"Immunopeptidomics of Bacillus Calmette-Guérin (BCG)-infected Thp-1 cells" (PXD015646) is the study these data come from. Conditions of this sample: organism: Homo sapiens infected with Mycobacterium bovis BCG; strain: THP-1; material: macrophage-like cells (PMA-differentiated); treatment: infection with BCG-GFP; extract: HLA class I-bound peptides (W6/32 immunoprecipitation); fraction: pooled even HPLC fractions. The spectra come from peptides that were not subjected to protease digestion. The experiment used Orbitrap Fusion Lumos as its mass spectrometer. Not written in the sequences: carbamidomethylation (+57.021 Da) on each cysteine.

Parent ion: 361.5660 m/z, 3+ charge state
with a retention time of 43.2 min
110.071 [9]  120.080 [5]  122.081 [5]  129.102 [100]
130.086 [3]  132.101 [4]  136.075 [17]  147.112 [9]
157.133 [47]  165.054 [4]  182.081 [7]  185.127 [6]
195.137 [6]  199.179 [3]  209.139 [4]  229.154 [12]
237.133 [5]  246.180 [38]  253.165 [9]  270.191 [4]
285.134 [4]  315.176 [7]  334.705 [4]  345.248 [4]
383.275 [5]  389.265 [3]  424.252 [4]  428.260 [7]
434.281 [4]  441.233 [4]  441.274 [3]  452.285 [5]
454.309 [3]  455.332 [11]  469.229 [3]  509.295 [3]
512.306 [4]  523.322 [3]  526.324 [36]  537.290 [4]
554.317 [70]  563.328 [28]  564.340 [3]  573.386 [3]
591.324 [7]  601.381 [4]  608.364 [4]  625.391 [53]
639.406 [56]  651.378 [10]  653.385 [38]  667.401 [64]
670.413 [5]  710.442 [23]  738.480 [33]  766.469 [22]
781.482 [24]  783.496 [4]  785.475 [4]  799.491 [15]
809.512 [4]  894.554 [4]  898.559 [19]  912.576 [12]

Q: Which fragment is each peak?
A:
| m/z | ion |
|---|---|
| 246.18 | y2 |
| 345.25 | y3 |
| 785.48 | y6 |
| 898.56 | y7 |
| 185.13 | b2 |
| 454.31 | b4 |
| 601.38 | b5 |
| 229.15 | y2-NH3 |
| 441.27 | y7-NH3++ |
| 157.13 | a2 |
| 573.39 | a5 |
| 110.07 | Imm-H |
| 120.08 | Imm-F |

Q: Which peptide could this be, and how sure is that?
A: ALIRFHVKV (0.99)